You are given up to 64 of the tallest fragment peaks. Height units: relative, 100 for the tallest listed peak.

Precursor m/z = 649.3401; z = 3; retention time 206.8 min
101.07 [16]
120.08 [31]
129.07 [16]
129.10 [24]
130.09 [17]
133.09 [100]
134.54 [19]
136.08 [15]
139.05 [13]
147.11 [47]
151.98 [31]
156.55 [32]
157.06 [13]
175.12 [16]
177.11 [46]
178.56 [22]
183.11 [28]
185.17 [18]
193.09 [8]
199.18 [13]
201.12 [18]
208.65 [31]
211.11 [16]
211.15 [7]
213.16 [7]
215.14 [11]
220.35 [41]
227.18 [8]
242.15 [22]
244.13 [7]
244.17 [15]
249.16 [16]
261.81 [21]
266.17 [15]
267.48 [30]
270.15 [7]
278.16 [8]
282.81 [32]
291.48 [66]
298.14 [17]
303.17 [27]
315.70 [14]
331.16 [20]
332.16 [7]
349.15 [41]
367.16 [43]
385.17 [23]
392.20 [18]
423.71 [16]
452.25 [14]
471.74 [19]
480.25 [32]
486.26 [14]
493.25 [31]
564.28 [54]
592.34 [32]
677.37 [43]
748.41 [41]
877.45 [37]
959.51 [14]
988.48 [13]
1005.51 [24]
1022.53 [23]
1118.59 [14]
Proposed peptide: [Gln->pyro-Glu]-QVSSLSSGVIQEALATNMK [very high]
Formula: C82H140N22O30S | Theoretical neutral mass: 1944.9826 Da | Bonds covered: 13 of 18 | Protein: Microtubule-actin cross-linking factor 1, isoforms 1/2/3/4/5 (MACF1, Q9UPN3) | Protein positions: 4139-4157 | Protein's organism: Homo sapiens | Precursor neutral mass: 1944.998 Da | Order taken from the database: Q1-V2, L5-V9
Peaks accounted for:
imm. Q 101.07
y1-H2O 129.10
y1-NH3 130.09
y1 147.11
a2 183.11
b2 211.11
internal-SGV 244.13
a3 270.15
y2 278.16
b3 298.14
internal-SSGV 331.16
b4-H2O 367.16
b4 385.17
y3 392.20
b5-H2O 480.25
y4 493.25
y5 564.28
y6 677.37
y7 748.41
y8 877.45
y9-NH3 988.48
y9 1005.51
y10 1118.59

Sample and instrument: The origin of the sample is Homo sapiens. Conditions of this sample: method: Q Exactive, LC-MS/MS. For digestion, trypsin was used. The data were collected using HCD fragmentation.